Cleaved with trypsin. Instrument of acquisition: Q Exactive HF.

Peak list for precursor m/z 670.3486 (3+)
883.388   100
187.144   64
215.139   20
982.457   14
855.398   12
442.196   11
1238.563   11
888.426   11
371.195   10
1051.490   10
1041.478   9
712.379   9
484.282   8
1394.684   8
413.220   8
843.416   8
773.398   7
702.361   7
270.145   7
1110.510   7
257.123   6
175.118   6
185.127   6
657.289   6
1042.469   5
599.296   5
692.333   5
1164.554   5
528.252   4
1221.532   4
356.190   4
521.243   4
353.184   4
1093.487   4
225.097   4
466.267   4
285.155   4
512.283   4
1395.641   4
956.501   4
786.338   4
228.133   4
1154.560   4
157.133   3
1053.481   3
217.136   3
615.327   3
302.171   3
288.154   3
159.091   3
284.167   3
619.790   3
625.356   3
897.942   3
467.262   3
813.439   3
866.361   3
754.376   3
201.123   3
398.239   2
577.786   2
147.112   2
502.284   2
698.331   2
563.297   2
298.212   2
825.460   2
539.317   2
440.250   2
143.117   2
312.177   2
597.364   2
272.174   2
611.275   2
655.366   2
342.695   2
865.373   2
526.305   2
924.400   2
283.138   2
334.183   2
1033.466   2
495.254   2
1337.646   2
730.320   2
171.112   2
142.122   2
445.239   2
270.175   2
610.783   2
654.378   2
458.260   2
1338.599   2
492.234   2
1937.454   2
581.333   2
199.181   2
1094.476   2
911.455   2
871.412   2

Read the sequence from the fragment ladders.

Precursor: m/z 670.3486; charge: 3+; neutral mass: 2008.024 Da.

Reading the y ions from the C-terminus, with water plus a proton (19.018) as the start:
y1 175.118: +156.100 = R
y2 312.177: +137.059 = H
y3 413.220: +101.043 = T
y4 528.252: +115.032 = D
y5 657.289: +129.037 = E
y6 786.338: +129.049 = E
y7 883.388: +97.050 = P
y8 982.457: +99.069 = V
y9 1110.510: +128.053 = Q
y10 1238.563: +128.053 = Q
y11 1337.646: +99.083 = V
y12 1394.684: +57.038 = G
Delta (MH+ - last y): 614.35 = a gap that this step does not resolve

b-ion series, N-terminus onward, starting at 1.007 (a proton):
b2 215.139: +214.132 = maybe L/I + T; order not shown
b3 302.171: +87.032 = S
b5 502.284: +200.113 = maybe L/I + S, or T + V; order not shown

Joining the ladders at b 502.284 and y 1394.684: 113.07 = L/I

So far the sequence reads (214.132 Da)S(200.113 Da)LGVQQVPEEDTHR, with masses in place of the unread parts. I and L are not distinguished.

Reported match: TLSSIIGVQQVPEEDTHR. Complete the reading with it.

214.132 Da is TL, whose residues add up to 214.132.
200.113 Da is SI, whose residues add up to 200.116.
The peptide's calculated mass is 2008.023 Da.

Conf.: 99%
Annotation: 143.117 [internal IG-CO], 171.112 [internal IG], 175.118 [y1], 187.144 [a2], 201.123 [internal LS], 215.139 [b2], 228.133 [internal VQ], 257.123 [internal QQ], 270.145 [internal LSS-H2O], 285.155 [internal GVQ], 288.154 [internal LSS], 302.171 [b3], 312.177 [y2], 356.190 [internal VQQ], 371.195 [b4-H2O], 398.239 [internal IGVQ], 413.220 [y3], 442.196 [y7^2+], 484.282 [b5-H2O], 502.284 [b5], 528.252 [y4], 597.364 [b6-H2O], 610.783 [y10-H2O^2+], 611.275 [y10-NH3^2+], 619.790 [y10^2+], 654.378 [b7-H2O], 657.289 [y5], 754.376 [y13^2+], 786.338 [y6], 865.373 [y7-H2O], 866.361 [y7-NH3], 883.388 [y7], 897.942 [y16^2+], 982.457 [y8], 1093.487 [y9-NH3], 1110.510 [y9], 1221.532 [y10-NH3], 1238.563 [y10], 1337.646 [y11], 1394.684 [y12]
Looks chimeric with: MGKGPQIMLYDASMISHK/3 at m/z 669.67, with 147.112 [y1], 599.296 [b6], 615.327 [y5], 702.361 [y6], 712.379 [b7], 773.398 [y7], 843.416 [b8], 888.426 [y8], 956.501 [b9], 1051.490 [y9]